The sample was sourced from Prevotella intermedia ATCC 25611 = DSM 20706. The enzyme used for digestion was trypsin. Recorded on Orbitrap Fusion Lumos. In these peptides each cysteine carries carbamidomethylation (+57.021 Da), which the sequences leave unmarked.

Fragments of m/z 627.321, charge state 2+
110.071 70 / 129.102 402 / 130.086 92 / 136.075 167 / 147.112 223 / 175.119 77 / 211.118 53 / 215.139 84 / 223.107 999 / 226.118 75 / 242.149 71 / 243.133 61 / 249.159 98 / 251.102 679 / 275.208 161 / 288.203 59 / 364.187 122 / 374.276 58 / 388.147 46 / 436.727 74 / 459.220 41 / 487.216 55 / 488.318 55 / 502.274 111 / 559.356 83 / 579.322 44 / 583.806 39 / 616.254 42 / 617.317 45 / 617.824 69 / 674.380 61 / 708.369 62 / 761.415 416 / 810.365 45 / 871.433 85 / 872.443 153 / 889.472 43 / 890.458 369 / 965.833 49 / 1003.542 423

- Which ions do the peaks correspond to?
  147.112 -> y1 +K, 275.208 -> y2 +K, 374.276 -> y3 +V, 488.318 -> y4 +N, 559.356 -> y5 +A, 674.380 -> y6 +D, 761.415 -> y7 +S, 890.458 -> y8 +Q(+0.98), 1003.542 -> y9 +L, 502.274 -> y9 2+, 583.806 -> y10 2+ +Y, 251.102 -> b2 +SY, 364.187 -> b3 +L, 129.102 -> y1-H2O, 130.086 -> y1-NH3, 872.443 -> y8-H2O, 436.727 -> y8-H2O 2+, 223.107 -> a2, 215.139 -> int(LQ(+0.98)-CO), 243.133 -> int(LQ(+0.98)), 388.147 -> int(SDAN), 136.075 -> immonium Y

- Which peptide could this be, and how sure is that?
  * SYLQ(+0.98)SDANVKK, 0.99